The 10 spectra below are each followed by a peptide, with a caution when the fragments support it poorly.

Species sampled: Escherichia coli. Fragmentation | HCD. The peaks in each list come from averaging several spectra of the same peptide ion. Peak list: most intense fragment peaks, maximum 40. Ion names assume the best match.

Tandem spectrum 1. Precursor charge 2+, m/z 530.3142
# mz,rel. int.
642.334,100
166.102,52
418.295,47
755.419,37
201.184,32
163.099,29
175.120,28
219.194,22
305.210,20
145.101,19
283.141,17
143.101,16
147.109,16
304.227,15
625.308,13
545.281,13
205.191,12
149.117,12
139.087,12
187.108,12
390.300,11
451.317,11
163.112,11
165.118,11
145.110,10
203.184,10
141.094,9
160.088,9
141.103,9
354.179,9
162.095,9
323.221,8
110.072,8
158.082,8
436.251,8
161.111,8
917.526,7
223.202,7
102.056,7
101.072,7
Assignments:
175.120,y1
545.281,y5
642.334,y6
418.295,b1
625.308,y6-NH3
390.300,a1
283.141,int PGQ
354.179,int PGQA
101.072,Imm-Q
305.210,tag ion
Best match: (+304.21)-LPGQANR
Confidence in the match: 0.98
Cleavages seen: 3 of 6; Order not shown by the fragments: G3-N6

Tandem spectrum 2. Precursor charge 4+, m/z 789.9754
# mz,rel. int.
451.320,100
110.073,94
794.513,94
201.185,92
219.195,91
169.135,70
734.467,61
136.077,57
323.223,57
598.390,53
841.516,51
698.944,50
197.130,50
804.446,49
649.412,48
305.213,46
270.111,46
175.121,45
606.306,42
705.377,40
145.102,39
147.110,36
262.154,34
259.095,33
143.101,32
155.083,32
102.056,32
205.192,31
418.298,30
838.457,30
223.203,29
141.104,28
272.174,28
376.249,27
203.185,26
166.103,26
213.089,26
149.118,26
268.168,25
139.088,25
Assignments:
451.320,y1
598.390,y2
794.513,y4
649.412,b6++
698.944,b7++
734.467,b8++
841.516,b10++
270.111,int PN(+0.98)G
136.077,Imm-Y
305.213,tag ion
Best match: (+304.21)-K(+304.21)YINIGVAVDTPN(+0.98)GLVVPVFK(+304.21)
Confidence in the match: 0.90
Cleavages seen: 7 of 20; Order not shown by the fragments: K1-G6, V9-D10, T11-V17, P18-V19

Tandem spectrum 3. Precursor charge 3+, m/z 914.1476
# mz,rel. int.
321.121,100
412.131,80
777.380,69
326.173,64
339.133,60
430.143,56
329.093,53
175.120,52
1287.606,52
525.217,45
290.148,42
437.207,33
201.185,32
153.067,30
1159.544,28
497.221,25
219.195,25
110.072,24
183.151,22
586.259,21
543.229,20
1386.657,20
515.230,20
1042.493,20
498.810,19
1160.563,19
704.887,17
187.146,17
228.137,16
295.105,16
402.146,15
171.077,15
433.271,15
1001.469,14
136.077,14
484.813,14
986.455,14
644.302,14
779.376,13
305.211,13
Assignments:
175.120,y1
290.148,y2
498.810,b3++
704.887,b7++
305.211,tag ion
Best match: (+304.21)-MK(+304.21)QPGEELQETLTELDDR
Confidence in the match: 0.60

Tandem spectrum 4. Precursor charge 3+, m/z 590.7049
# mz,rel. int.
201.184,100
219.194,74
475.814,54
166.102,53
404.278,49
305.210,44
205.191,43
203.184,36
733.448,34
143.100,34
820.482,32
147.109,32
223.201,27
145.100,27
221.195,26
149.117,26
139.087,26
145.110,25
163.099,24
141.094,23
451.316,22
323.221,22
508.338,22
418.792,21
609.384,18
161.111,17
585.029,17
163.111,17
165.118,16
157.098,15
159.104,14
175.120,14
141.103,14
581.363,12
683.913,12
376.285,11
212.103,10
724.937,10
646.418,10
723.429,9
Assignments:
451.316,y1
508.338,y2
609.384,y3
723.429,y4
820.482,y5
683.913,y7++
404.278,b1
418.792,b2++
475.814,b3++
581.363,b5++
376.285,a1
585.029,p-NH3+++
305.210,tag ion
Best match: (+304.21)-VK(+304.21)NPNTGK(+304.21)
Confidence in the match: 0.99
Cleavages seen: 7 of 7; Order not shown by the fragments: none

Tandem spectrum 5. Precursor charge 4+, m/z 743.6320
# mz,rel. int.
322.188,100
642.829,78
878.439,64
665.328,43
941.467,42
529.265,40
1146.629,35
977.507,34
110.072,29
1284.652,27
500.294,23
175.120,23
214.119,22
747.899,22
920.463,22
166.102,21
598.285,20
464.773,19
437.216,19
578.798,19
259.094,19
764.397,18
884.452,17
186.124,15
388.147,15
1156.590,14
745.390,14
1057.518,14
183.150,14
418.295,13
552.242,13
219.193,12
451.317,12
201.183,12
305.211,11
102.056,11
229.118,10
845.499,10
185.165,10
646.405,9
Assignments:
175.120,y1
322.188,y2
437.216,y3
552.242,y4
665.328,y5
764.397,y6
878.439,y7
977.507,y8
920.463,b7
1057.518,b8
529.265,b8++
1156.590,b9
578.798,b9++
1284.652,b10
642.829,b10++
747.899,b12++
884.452,b15++
941.467,b16++
186.124,int VN-CO
214.119,int VN
229.118,int LD
388.147,int TGDN
598.285,int PITGDN
102.056,Imm-E
110.072,Imm-H
305.211,tag ion
Best match: (+304.21)-TAEGGAEHVQPITGDNIVNVLDDFR
Confidence in the match: 0.99
Cleavages seen: 15 of 24; Order not shown by the fragments: T1-E7, P11-I12, T13-D15

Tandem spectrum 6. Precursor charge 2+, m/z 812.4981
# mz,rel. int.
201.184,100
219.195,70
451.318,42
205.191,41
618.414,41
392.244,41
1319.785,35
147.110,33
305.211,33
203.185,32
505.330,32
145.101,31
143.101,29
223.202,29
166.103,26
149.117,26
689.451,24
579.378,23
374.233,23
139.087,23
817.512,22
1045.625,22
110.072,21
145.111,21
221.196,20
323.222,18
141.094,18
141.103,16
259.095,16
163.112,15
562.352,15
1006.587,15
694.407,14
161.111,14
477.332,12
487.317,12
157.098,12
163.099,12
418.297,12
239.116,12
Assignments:
451.318,y1
579.378,y2
694.407,y3
1006.587,y6
392.244,b1
505.330,b2
618.414,b3
689.451,b4
817.512,b5
1045.625,b7
562.352,y2-NH3
487.317,b2-H2O
477.332,a2
305.211,tag ion
Best match: (+304.21)-SLLAQLDQK(+304.21)
Confidence in the match: 0.99
Cleavages seen: 8 of 8; Order not shown by the fragments: none

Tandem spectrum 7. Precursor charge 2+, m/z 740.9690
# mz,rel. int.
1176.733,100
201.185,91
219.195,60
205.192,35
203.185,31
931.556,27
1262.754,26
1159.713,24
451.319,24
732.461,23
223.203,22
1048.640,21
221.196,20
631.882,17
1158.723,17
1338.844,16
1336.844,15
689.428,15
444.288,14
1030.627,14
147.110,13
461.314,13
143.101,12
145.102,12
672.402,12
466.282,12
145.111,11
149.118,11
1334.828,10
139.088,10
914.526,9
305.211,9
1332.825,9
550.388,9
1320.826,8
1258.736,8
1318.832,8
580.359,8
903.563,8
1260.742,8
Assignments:
451.319,y1
550.388,y2
461.314,b1
689.428,b3
931.556,b5
466.282,b5++
1030.627,b6
903.563,y5-H2O
672.402,b3-NH3
914.526,b5-NH3
732.461,p-NH3++
305.211,tag ion
Best match: (+304.21)-RVEIEVK(+304.21)
Confidence in the match: 0.99
Cleavages seen: 4 of 6; Order not shown by the fragments: V2-E3, I4-E5

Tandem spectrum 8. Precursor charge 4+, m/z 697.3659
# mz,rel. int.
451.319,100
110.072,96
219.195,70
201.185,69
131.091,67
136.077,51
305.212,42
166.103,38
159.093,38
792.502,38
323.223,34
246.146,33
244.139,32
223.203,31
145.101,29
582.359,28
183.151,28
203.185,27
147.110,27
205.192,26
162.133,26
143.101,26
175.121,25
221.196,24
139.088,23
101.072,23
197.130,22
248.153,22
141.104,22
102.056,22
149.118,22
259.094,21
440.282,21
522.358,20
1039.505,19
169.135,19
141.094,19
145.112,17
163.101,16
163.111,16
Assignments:
451.319,y1
522.358,y2
1039.505,b6
101.072,Imm-Q
102.056,Imm-E
136.077,Imm-Y
305.212,tag ion
Best match: (+304.21)-QEYDQALADAQQAN(+0.98)AAVTAAK(+304.21)
Confidence in the match: 0.60

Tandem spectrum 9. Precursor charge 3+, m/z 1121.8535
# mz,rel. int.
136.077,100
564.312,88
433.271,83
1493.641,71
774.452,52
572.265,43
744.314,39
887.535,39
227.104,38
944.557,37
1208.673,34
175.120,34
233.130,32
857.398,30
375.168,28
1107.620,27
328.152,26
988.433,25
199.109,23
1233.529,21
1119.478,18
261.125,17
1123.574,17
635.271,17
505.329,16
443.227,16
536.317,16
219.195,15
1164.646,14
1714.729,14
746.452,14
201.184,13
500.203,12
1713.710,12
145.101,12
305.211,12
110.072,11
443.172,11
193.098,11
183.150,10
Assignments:
175.120,y1
443.227,y3
572.265,y4
744.314,y6
857.398,y7
988.433,y8
1119.478,y9
1233.529,y10
1493.641,y12
1713.710,y14
433.271,b1
564.312,b2
774.452,b4
887.535,b5
944.557,b6
1107.620,b7
1208.673,b8
536.317,a2
746.452,a4
199.109,int TP
227.104,int PE
233.130,int YP-CO
261.125,int YP
328.152,int TPE
375.168,int PYN
443.172,int PETN(+0.98)
500.203,int PETN(+0.98)G
110.072,Imm-H
136.077,Imm-Y
305.211,tag ion
1714.729,y14 iso1
Best match: (+304.21)-QMPIIGYTPETN(+0.98)GYPYNMMLGDEHMR
Confidence in the match: 0.99
Cleavages seen: 17 of 25; Order not shown by the fragments: P3-I4, P9-N12, G13-Y14, P15-Y16, G21-D22, H24-M25

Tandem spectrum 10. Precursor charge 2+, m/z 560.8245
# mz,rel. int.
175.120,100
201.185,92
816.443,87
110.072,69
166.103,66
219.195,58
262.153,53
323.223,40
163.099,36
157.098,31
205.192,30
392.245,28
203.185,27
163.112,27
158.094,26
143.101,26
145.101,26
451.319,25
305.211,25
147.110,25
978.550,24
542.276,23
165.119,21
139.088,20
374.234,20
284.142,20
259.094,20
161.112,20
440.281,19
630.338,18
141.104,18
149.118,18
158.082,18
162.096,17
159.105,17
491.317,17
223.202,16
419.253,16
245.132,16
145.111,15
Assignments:
175.120,y1
630.338,y5
392.245,b1
491.317,b2
158.094,y1-NH3
542.276,y4-NH3
305.211,tag ion
Best match: (+304.21)-SVAPWTR
Confidence in the match: 0.98
Cleavages seen: 3 of 6; Order not shown by the fragments: A3-T6